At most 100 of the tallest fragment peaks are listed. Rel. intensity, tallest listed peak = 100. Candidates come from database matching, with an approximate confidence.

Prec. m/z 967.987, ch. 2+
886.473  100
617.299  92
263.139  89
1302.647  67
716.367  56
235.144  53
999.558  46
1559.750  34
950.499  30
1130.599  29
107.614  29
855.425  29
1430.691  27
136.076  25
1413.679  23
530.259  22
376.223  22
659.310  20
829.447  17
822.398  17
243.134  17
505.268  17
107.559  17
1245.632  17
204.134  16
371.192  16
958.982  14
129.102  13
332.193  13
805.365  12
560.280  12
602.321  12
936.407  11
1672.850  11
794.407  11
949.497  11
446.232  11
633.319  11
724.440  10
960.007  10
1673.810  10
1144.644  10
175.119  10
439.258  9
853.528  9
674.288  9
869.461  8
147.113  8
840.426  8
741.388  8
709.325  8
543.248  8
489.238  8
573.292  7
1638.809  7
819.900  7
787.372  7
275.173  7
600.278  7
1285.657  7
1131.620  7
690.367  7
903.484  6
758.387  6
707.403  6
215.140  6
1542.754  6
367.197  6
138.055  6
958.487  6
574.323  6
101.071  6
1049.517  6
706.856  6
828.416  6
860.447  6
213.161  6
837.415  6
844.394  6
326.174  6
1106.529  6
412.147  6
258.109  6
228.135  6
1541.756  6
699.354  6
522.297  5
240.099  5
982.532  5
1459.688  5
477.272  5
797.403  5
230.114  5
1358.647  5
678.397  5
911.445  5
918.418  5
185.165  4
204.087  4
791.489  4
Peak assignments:
147.11,y1 +K
204.13,y2 +G
275.17,y3 +A
332.19,y4 +G
446.23,y5 +N
560.28,y6 +N
617.30,y7 +G
716.37,y8 +V
829.45,y9 +L
886.47,y10 +G
999.56,y11 +L
1130.60,y12 +M
1245.63,y13 +D
1302.65,y14 +G
1430.69,y15 +Q
1559.75,y16 +E
1672.85,y17 +I
263.14,b2 +YV
376.22,b3 +I
505.27,b4 +E
633.32,b5 +Q
805.37,b7 +GD
936.41,b8 +M
1049.52,b9 +L
1106.53,b10 +G
129.10,y1-18
543.25,y6-17
600.28,y7-17
699.35,y8-17
869.46,y10-17
982.53,y11-17
1413.68,y15-17
706.86,y15-18^2+
1541.76,y16-18
828.42,y17-17^2+
787.37,b7-18
918.42,b8-18
1358.65,b13-17
235.14,a2
477.27,a4
958.98,parent-18^2+
185.17,internal VI-28
213.16,internal VI
215.14,internal IE-28
230.11,internal EQ-28
240.10,internal EQ-18
243.13,internal IE
258.11,internal EQ
371.19,internal IEQ
101.07,Imm-Q
136.08,Imm-Y
1542.75,y16-18 13C
Peptide candidates:
* YVIEQGDMLGLVGNNGAGK [99%]
Calculated monoisotopic mass: 1933.9568 Da | Intensity explained: 69% | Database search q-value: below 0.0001 | Neutral mass: 1933.959 Da | Order taken from the database: Y1-V2

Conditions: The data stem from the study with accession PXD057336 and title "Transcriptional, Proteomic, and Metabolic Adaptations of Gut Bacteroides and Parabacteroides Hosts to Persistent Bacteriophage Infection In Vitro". The digestion used trypsin. The spectra come from Orbitrap Exploris 480, and fragmentation was by HCD.